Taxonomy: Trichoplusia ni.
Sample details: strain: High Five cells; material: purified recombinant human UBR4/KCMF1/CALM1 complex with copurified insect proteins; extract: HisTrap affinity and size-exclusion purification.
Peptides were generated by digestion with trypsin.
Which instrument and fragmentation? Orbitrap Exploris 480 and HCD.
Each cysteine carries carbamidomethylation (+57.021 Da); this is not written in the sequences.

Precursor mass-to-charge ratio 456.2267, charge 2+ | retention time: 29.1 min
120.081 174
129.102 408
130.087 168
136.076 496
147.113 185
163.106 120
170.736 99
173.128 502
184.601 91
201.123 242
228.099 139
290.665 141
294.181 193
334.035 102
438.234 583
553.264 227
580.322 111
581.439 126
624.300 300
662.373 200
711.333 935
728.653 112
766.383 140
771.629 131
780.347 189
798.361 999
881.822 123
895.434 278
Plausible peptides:
  LSSADGSFK [very strong]
Mods: none; Monoisotopic mass: 910.4396 Da; Precursor mass error: -0.8 ppm; Bonds covered: 7 of 8; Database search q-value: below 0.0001; Organism: Trichoplusia ni; Neutral mass: 910.439 Da; Order not fixed by the main ion series: G6-S7
Interpreted peaks: {"y1+": 147.113, "y2+": 294.181, "y4+": 438.234, "y5+": 553.264, "y6+": 624.300, "y7+": 711.333, "y8+": 798.361, "b2+": 201.123, "y1-H2O+": 129.102, "y1-NH3+": 130.087, "y8-H2O+": 780.347, "a2+": 173.128, "F immonium": 120.081}